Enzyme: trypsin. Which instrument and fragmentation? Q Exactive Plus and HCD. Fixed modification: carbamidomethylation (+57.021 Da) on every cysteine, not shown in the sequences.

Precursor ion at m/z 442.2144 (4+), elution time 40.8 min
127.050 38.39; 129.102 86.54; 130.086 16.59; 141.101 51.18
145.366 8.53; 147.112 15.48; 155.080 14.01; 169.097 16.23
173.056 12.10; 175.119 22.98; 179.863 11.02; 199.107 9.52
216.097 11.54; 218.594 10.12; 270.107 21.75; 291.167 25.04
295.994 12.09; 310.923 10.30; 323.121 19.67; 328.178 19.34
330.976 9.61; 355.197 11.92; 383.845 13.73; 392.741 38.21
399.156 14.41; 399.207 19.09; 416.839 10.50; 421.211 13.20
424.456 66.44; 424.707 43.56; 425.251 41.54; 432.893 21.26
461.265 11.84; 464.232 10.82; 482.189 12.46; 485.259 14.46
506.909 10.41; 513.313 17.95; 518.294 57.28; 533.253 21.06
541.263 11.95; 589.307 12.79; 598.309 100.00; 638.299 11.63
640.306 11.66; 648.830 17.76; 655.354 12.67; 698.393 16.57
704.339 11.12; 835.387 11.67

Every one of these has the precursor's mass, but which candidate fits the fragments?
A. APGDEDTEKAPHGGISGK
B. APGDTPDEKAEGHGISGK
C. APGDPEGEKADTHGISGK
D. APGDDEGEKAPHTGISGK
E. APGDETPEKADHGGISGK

E = APGDETPEKADHGGISGK.

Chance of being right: 0.99
Peak labels: 129.102 is y1-H2O | 130.086 is y1-NH3 | 141.101 is a2 | 147.112 is y1 | 155.080 is internal PG | 169.097 is b2 | 173.056 is internal GD | 199.107 is internal TP | 270.107 is internal PGD | 291.167 is y3 | 328.178 is y7++ | 355.197 is internal PEK | 399.207 is y12+++ | 421.211 is y9++ | 424.456 is y17++++ | 424.707 is y17++++ 13C | 432.893 is y13+++ | 461.265 is y5 | 485.259 is y10++ | 518.294 is y6 | 533.253 is y16+++ | 541.263 is y11-NH3++ | 589.307 is y12-H2O++ | 598.309 is y12++ | 648.830 is y13++ | 655.354 is y7 | 704.339 is y14-H2O++